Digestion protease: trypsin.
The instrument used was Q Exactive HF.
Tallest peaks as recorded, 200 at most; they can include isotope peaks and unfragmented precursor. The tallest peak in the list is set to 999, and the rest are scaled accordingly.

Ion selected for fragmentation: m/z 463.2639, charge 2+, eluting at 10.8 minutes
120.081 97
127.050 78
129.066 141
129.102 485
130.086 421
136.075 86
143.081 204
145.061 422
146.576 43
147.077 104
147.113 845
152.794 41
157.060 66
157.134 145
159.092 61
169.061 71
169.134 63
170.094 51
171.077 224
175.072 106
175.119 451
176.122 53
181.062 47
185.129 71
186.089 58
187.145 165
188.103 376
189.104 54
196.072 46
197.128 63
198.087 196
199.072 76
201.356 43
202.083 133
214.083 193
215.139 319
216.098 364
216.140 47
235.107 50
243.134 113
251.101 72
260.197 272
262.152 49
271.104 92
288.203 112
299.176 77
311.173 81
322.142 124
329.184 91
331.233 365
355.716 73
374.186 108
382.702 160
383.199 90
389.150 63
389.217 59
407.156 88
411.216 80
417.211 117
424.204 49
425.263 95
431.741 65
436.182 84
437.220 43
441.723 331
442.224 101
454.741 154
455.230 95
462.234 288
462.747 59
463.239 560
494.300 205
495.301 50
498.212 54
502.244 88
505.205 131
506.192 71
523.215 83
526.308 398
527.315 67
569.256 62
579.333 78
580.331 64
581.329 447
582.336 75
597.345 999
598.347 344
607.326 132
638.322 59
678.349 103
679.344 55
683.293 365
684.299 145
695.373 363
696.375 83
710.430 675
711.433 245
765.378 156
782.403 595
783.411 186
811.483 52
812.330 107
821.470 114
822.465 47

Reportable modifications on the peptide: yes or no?
No, nothing to report.

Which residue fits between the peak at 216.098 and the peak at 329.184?
Here the gap is 113.086, a match for leucine or isoleucine (L/I) with its residue mass of 113.084.

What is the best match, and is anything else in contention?
NTLATHLR
Confidence: high, 99%
Not ruled out: none

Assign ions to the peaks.
597.345: y5
710.430: y6
175.119: y1
526.308: y4
188.103: a2
216.098: b2
598.347: y5 iso1
711.433: y6 iso1
198.087: b2-18
288.203: y2
425.263: y3
329.184: b3
383.199: b4-17
311.173: b3-18
579.333: y5-18
299.176: y5^2
199.072: b2-17
355.716: y6^2
527.315: y4 iso1
638.322: b6
189.104: a2 iso1
176.122: y1 iso1
811.483: y7

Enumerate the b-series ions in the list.
b2, b3 and b6.

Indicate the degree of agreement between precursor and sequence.
Since the calculated m/z is 463.2643, the error works out to -0.9 ppm.

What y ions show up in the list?
y1, y2, y3, y4, y5, y6 and y7.